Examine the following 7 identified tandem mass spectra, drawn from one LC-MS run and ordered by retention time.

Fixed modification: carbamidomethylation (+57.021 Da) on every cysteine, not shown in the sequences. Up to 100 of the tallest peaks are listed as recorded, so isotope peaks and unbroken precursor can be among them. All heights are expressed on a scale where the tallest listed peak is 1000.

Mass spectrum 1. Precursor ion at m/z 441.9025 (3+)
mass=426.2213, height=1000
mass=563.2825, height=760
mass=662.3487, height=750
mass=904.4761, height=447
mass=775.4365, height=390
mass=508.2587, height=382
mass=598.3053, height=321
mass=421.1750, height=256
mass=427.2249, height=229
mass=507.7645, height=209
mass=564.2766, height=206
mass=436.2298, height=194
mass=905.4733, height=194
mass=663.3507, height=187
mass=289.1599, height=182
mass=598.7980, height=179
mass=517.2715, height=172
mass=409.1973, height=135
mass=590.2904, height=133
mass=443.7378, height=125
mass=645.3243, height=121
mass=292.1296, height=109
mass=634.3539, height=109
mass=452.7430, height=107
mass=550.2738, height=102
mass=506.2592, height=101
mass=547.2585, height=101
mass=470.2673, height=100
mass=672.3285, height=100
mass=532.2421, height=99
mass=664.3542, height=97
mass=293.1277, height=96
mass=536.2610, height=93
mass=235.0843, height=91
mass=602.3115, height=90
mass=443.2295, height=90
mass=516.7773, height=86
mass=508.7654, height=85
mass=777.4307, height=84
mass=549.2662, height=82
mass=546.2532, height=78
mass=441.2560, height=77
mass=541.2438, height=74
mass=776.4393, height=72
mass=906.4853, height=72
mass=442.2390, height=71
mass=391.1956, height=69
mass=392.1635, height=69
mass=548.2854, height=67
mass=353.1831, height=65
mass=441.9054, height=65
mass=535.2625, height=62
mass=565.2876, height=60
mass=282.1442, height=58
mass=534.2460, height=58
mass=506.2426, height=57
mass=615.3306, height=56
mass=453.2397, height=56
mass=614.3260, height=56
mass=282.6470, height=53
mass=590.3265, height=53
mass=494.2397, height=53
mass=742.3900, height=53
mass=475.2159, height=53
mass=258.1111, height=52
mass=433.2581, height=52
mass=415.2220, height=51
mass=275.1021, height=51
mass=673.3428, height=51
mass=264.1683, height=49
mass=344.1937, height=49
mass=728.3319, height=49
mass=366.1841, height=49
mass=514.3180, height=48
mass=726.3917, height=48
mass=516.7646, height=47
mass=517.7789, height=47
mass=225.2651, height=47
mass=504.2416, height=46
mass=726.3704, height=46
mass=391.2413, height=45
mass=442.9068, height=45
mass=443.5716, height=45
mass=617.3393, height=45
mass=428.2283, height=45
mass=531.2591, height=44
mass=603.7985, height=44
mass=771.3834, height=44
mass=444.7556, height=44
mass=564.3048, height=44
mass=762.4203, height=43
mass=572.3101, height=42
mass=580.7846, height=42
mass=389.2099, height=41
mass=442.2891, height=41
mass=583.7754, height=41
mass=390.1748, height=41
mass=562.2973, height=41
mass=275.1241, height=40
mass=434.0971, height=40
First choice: KYQELVHHNR
How sure: confident
Residues whose order the peaks leave open: N9-R10
What each peak is: 426.2213 y3, 563.2825 y4, 662.3487 b5, 904.4761 y7, 775.4365 y6, 508.2587 y8-NH3 2+, 598.3053 y9 2+, 421.1750 int. YQE, 427.2249 y3 isotope, 507.7645 y8-H2O 2+, 436.2298 p-NH3 3+, 905.4733 y7 isotope, 663.3507 b5 isotope, 289.1599 y2, 409.1973 y3-NH3, 443.7378 y7-H2O 2+, 645.3243 b5-NH3, 292.1296 int. YQ, 634.3539 a5, 452.7430 y7 2+, 532.2421 b4-NH3, 664.3542 b5 2nd isotope, 508.7654 y8-NH3 2+ isotope, 549.2662 b4, 546.2532 y4-NH3, 776.4393 y6 isotope, 442.2390 p 3+ isotope, 441.9054 p 3+, 282.1442 y4 2+, 258.1111 int. QE, 264.1683 a2, 516.7646 y8 2+, 428.2283 y3 2nd isotope, 531.2591 b4-H2O, 275.1241 int. HH

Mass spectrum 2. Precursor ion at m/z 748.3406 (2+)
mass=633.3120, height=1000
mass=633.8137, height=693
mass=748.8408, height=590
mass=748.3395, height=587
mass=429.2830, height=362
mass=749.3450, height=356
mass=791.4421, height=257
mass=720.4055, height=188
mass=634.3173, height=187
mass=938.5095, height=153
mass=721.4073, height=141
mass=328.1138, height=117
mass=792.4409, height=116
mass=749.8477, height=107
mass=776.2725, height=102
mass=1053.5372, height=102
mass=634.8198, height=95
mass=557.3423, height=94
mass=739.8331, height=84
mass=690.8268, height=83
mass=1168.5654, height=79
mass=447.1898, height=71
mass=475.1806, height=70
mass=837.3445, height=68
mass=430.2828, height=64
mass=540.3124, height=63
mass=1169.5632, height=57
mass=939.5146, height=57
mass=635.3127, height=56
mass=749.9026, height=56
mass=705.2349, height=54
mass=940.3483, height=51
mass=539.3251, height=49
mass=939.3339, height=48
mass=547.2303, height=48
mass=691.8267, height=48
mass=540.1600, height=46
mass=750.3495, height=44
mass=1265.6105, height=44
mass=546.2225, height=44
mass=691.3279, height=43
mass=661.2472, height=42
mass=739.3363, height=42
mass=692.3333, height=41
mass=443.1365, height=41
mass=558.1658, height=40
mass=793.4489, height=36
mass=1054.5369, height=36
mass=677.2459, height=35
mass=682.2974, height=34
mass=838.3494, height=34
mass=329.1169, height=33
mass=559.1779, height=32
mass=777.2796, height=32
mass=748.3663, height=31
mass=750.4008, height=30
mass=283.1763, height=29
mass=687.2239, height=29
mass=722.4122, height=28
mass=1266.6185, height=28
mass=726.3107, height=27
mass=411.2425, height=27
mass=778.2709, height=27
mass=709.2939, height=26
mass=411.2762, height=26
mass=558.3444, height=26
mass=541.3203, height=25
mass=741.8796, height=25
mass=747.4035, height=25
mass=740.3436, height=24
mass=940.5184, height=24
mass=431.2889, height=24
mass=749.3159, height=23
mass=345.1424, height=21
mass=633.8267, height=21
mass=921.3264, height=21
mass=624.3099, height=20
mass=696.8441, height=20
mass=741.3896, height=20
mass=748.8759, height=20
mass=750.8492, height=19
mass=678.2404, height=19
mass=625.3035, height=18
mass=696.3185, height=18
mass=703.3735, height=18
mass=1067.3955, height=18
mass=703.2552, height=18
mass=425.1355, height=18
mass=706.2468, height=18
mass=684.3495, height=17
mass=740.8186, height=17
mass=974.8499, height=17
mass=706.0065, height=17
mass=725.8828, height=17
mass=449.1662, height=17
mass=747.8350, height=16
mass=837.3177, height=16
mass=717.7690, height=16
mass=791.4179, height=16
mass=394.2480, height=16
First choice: DDPDDFAYQPGKK
How sure: confident
Residues whose order the peaks leave open: P10-K13
What each peak is: 633.3120 y11 2+, 633.8137 y11 2+ isotope, 748.8408 p 2+ isotope, 748.3395 p 2+, 429.2830 y4, 749.3450 p 2+ 2nd isotope, 791.4421 y7, 720.4055 y6, 634.3173 y11 2+ 2nd isotope, 938.5095 y8, 721.4073 y6 isotope, 328.1138 b3, 792.4409 y7 isotope, 749.8477 p 2+ 3rd isotope, 776.2725 b7, 1053.5372 y9, 634.8198 y11 2+ 3rd isotope, 557.3423 y5, 739.8331 p-NH3 2+, 690.8268 y12 2+, 1168.5654 y10, 475.1806 int. PDDF, 430.2828 y4 isotope, 540.3124 y5-NH3, 1169.5632 y10 isotope, 939.5146 y8 isotope, 705.2349 b6, 939.3339 b8, 691.8267 y12 2+ 2nd isotope, 540.1600 b5-H2O, 1265.6105 y11, 546.2225 int. PDDFA, 691.3279 y12 2+ isotope, 739.3363 p-H2O 2+, 692.3333 y12 2+ 3rd isotope, 443.1365 b4, 558.1658 b5, 793.4489 y7 2nd isotope, 1054.5369 y9 isotope, 677.2459 a6, 329.1169 b3 isotope, 777.2796 b7 isotope, 283.1763 int. PGK, 687.2239 b6-H2O, 722.4122 y6 2nd isotope, 1266.6185 y11 isotope, 558.3444 y5 isotope, 541.3203 y5-NH3 isotope, 940.5184 y8 2nd isotope, 431.2889 y4 2nd isotope, 921.3264 b8-H2O, 624.3099 y11-H2O 2+, 703.3735 y6-NH3, 1067.3955 b9, 425.1355 b4-H2O, 449.1662 int. DDFA

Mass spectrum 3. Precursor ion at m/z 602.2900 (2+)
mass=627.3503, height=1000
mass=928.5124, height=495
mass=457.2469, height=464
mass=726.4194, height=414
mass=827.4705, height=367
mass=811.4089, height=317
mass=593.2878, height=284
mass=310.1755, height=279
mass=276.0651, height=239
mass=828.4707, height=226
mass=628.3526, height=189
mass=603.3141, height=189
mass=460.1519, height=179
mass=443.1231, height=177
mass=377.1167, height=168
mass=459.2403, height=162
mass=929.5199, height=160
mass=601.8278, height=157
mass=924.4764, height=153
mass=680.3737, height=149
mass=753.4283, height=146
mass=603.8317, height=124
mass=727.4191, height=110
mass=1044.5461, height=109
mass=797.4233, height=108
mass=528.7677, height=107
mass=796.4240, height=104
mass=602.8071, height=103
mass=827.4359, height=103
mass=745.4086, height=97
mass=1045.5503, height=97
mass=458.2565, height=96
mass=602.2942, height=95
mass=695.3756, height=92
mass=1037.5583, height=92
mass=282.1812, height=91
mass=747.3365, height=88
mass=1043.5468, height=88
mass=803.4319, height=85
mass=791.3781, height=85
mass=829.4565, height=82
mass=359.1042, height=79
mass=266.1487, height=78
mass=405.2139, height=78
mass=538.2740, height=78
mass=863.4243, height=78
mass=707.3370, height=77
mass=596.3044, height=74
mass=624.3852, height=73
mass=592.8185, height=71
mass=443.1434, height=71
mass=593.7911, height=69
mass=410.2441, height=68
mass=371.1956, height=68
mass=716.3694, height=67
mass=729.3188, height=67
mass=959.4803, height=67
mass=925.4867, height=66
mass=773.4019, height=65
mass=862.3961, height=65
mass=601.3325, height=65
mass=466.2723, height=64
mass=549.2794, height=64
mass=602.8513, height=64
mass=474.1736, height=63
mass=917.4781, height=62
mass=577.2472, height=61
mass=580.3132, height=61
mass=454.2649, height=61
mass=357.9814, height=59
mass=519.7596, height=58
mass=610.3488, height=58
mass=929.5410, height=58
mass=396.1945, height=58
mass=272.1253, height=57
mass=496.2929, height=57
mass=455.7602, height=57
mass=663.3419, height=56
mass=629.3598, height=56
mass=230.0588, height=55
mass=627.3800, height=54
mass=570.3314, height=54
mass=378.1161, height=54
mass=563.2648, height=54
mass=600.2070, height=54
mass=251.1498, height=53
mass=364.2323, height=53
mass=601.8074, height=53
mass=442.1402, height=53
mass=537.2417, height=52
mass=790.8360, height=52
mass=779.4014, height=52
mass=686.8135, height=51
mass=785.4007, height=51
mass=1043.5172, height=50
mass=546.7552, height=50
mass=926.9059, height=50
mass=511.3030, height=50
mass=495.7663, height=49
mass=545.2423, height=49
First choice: CDTTVGLFYK
How sure: confident
Residues whose order the peaks leave open: Y9-K10
What each peak is: 627.3503 y5, 928.5124 y8, 457.2469 y3, 726.4194 y6, 827.4705 y7, 593.2878 p-H2O 2+, 310.1755 y2, 276.0651 b2, 828.4707 y7 isotope, 628.3526 y5 isotope, 460.1519 b4-H2O, 377.1167 b3, 929.5199 y8 isotope, 727.4191 y6 isotope, 1044.5461 y9 isotope, 1045.5503 y9 2nd isotope, 602.2942 p 2+, 747.3365 b7, 1043.5468 y9, 359.1042 b3-H2O, 593.7911 p-H2O 2+ isotope, 729.3188 b7-H2O, 455.7602 y8-H2O 2+, 629.3598 y5 2nd isotope, 570.3314 y4, 378.1161 b3 isotope

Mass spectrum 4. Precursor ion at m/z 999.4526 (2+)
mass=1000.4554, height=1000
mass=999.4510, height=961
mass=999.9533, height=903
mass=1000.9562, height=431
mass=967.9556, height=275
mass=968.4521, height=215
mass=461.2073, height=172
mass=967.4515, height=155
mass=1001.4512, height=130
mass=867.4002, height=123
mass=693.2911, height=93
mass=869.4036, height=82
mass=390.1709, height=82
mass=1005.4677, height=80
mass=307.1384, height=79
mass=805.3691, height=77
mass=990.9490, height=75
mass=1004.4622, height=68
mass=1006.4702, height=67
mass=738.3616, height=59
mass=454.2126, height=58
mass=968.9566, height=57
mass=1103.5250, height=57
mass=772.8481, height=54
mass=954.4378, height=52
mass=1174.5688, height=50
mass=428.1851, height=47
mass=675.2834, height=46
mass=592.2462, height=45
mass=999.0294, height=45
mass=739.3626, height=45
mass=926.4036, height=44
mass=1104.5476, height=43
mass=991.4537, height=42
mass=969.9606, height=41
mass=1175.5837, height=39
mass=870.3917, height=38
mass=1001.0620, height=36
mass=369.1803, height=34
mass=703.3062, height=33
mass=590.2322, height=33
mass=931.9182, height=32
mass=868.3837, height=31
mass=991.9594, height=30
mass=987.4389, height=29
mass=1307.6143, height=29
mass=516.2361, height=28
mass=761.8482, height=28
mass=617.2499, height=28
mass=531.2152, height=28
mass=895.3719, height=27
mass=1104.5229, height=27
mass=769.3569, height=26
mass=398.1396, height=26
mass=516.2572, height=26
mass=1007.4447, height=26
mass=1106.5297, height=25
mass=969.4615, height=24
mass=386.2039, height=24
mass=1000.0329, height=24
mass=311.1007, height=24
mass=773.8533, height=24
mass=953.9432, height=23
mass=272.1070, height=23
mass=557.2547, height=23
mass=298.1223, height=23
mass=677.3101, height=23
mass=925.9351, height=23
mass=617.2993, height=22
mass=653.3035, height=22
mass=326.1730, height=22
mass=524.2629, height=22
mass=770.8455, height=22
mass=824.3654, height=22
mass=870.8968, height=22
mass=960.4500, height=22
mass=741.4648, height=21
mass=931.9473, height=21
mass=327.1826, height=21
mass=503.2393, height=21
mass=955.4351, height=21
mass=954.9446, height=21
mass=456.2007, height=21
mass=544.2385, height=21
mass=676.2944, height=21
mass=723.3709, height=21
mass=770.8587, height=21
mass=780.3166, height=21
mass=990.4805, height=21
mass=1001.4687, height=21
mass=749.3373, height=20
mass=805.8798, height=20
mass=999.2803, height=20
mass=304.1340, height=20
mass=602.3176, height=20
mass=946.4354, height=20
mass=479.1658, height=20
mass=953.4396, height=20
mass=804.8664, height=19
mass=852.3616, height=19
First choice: M(ox)LEAMTMAVHEGNIFCK
How sure: confident
Residues whose order the peaks leave open: G12-I14
What each peak is: 1000.4554 p 2+ 2nd isotope, 999.4510 p 2+, 999.9533 p 2+ isotope, 1000.9562 p 2+ 3rd isotope, 967.9556 p-CH4SO 2+ isotope, 968.4521 p-CH4SO 2+ 2nd isotope, 461.2073 b4, 967.4515 p-CH4SO 2+, 867.4002 y7, 693.2911 b6, 869.4036 y15 2+, 390.1709 b3, 1005.4677 y8 isotope, 307.1384 y2, 990.9490 p-NH3 2+, 1004.4622 y8, 1006.4702 y8 2nd isotope, 738.3616 y6, 454.2126 y3, 968.9566 p-CH4SO 2+ 3rd isotope, 1103.5250 y9, 772.8481 b14 2+, 1174.5688 y10, 675.2834 b6-H2O, 592.2462 b5, 739.3626 y6 isotope, 926.4036 b16 2+, 991.4537 p-NH3 2+ isotope, 991.9594 p-NH3 2+ 2nd isotope, 987.4389 y8-NH3, 895.3719 b8, 1104.5229 y9 isotope, 769.3569 y13 2+, 557.2547 b10-H2O 2+, 925.9351 y16 2+, 653.3035 y11 2+, 326.1730 b3-CH4SO, 304.1340 int. AMT, 804.8664 y14 2+

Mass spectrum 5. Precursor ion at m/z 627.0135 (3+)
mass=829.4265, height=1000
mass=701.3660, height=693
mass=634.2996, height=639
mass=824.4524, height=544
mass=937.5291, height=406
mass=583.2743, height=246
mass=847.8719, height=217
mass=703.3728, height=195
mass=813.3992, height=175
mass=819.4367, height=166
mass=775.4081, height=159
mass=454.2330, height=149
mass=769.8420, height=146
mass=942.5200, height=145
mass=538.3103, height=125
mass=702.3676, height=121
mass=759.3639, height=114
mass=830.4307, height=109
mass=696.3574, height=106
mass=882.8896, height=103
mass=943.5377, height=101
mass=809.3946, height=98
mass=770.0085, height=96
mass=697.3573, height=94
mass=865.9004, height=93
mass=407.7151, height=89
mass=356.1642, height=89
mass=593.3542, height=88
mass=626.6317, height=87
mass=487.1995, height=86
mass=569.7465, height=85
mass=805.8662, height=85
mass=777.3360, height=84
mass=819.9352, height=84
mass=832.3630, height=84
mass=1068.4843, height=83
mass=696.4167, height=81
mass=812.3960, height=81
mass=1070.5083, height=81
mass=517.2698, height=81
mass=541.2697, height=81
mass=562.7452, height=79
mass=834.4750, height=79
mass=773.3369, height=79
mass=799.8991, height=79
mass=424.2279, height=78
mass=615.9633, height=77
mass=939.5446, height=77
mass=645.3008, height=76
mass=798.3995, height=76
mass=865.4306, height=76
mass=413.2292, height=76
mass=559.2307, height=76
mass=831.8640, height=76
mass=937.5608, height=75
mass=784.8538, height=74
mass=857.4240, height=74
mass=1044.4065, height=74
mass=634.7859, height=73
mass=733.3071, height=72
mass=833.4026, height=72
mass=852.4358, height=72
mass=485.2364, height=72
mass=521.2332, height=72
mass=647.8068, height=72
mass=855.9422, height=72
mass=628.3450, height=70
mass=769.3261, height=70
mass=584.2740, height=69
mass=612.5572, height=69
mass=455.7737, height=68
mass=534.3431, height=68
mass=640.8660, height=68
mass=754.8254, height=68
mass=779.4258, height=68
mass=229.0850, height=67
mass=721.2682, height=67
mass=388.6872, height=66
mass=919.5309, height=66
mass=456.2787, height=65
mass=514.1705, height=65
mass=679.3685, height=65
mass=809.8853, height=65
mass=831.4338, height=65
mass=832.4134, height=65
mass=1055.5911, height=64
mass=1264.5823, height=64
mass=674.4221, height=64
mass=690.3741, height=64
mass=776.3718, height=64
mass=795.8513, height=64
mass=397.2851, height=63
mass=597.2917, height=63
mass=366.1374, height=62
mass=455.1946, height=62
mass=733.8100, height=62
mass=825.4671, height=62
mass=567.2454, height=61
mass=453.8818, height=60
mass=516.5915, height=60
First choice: LKPVGAEELIQYFIMK
How sure: fairly confident
Residues whose order the peaks leave open: L1-K2, P3-E8, F13-K16
What each peak is: 829.4265 y6, 701.3660 y5, 824.4524 b8, 937.5291 b9, 583.2743 int. PVGAEE, 819.4367 y14 2+, 454.2330 int. PVGAE, 942.5200 y7, 538.3103 y4, 702.3676 y5 isotope, 830.4307 y6 isotope, 819.9352 y14 2+ isotope, 812.3960 y6-NH3, 584.2740 int. PVGAEE isotope, 919.5309 b9-H2O, 831.4338 y6 2nd isotope, 1055.5911 y8

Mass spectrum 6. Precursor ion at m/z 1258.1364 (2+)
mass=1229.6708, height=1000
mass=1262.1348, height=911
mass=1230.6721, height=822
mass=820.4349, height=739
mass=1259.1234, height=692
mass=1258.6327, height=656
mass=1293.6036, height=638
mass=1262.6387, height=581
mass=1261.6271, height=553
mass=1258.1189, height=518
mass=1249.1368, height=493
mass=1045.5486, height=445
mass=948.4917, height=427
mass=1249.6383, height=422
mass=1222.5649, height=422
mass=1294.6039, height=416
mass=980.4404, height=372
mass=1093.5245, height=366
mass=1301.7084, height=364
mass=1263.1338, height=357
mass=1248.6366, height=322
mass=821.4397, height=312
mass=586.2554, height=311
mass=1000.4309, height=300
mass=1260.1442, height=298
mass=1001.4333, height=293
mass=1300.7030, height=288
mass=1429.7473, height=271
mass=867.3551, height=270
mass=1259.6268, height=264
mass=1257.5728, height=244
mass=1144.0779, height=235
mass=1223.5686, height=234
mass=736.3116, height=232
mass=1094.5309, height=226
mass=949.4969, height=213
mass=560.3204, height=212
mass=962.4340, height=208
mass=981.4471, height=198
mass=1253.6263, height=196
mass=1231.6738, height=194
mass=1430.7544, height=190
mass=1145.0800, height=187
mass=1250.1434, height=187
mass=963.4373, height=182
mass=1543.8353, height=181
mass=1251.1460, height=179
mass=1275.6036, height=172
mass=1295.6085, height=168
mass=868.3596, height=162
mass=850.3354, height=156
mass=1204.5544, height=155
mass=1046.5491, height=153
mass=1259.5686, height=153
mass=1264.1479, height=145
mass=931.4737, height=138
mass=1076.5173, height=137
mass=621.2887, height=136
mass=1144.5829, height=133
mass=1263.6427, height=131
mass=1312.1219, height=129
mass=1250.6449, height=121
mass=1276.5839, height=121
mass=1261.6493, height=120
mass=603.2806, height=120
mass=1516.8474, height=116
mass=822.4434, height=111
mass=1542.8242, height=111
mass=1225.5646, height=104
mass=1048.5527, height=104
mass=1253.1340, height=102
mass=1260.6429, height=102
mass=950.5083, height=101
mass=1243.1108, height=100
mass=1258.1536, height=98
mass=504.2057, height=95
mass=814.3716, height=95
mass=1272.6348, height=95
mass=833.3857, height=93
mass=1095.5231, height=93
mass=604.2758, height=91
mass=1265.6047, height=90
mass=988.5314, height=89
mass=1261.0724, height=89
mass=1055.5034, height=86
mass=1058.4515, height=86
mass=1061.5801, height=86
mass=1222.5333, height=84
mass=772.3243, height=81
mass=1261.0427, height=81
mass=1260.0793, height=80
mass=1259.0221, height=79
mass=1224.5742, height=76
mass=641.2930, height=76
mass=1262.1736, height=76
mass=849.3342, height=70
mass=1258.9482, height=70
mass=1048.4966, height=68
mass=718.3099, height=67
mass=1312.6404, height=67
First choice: DLPMEIDGEPFLLGPCQITITR
How sure: fairly confident
Residues whose order the peaks leave open: D1-L2, P3-E5, I6-D7, G8-E9, P10-L13, P15-R22
What each peak is: 1045.5486 y9, 586.2554 b5, 1000.4309 b9, 1001.4333 b9 isotope, 1144.0779 y20 2+, 1145.0800 y20 2+ 2nd isotope, 1046.5491 y9 isotope, 1144.5829 y20 2+ isotope, 814.3716 b7, 988.5314 y8

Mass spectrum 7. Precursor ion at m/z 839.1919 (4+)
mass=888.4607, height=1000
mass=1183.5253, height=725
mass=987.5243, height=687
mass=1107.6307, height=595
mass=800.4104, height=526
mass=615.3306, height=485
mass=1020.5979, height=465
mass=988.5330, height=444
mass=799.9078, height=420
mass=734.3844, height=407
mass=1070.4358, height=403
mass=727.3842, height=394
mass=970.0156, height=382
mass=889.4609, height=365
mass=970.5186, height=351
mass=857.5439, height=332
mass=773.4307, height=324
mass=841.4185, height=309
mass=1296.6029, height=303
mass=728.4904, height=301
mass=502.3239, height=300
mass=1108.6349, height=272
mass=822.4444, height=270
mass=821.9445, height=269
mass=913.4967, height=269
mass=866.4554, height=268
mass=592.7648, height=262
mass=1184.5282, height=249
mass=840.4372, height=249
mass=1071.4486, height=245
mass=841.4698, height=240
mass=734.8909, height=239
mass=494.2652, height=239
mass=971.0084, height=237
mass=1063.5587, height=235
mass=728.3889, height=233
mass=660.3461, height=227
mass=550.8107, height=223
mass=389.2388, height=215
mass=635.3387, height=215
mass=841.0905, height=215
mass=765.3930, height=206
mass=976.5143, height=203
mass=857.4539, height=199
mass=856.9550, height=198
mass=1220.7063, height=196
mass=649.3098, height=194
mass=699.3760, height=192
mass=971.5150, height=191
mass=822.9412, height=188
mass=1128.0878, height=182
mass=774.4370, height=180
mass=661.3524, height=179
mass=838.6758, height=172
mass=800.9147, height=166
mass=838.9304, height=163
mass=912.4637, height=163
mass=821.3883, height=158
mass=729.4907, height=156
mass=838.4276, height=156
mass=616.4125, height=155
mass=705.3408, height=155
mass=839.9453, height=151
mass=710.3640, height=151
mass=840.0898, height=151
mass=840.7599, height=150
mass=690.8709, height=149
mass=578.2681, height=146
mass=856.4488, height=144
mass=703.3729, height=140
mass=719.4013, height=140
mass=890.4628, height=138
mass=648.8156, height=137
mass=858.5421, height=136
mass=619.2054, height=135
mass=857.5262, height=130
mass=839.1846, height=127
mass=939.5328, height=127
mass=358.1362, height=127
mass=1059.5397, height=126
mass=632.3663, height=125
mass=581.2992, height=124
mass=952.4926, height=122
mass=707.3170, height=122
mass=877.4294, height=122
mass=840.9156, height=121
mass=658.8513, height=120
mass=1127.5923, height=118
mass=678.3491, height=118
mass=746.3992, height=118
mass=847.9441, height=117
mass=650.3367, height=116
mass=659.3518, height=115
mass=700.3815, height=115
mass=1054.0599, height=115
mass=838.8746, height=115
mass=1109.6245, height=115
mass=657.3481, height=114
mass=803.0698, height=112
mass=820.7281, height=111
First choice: RNELFLDVIESVNLLMSQQGQVLSTHVAGR
How sure: confident
Residues whose order the peaks leave open: R1-F5, Q18-Q21, V22-L23, S24-R30
What each peak is: 888.4607 b7, 987.5243 b8, 800.4104 y15 2+ isotope, 615.3306 b10 2+, 988.5330 b8 isotope, 799.9078 y15 2+, 734.3844 y14 2+, 727.3842 y7, 970.0156 y18 2+, 889.4609 b7 isotope, 970.5186 y18 2+ isotope, 773.4307 b6, 822.4444 b14 2+ isotope, 821.9445 b14 2+, 734.8909 y14 2+ isotope, 494.2652 b8 2+, 728.3889 y7 isotope, 660.3461 b5, 550.8107 b9 2+, 765.3930 b13 2+, 857.4539 y16 2+ 2nd isotope, 856.9550 y16 2+ isotope, 699.3760 b12-H2O 2+, 822.9412 b14 2+ 2nd isotope, 1128.0878 y21 2+ isotope, 774.4370 b6 isotope, 661.3524 b5 isotope, 800.9147 y15 2+ 2nd isotope, 710.3640 y7-NH3, 690.8709 y13 2+, 856.4488 y16 2+, 890.4628 b7 2nd isotope, 939.5328 y9, 658.8513 b11 2+, 1127.5923 y21 2+, 847.9441 y16-NH3 2+, 650.3367 b11-NH3 2+, 659.3518 b11 2+ isotope, 1054.0599 y20-H2O 2+

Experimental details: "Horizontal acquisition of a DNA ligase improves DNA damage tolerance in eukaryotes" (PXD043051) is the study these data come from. Sample source (organism): Adineta vaga. Sample conditions: material: whole animal soluble protein extract. Protease used: trypsin. For these measurements the instrument was timsTOF Pro.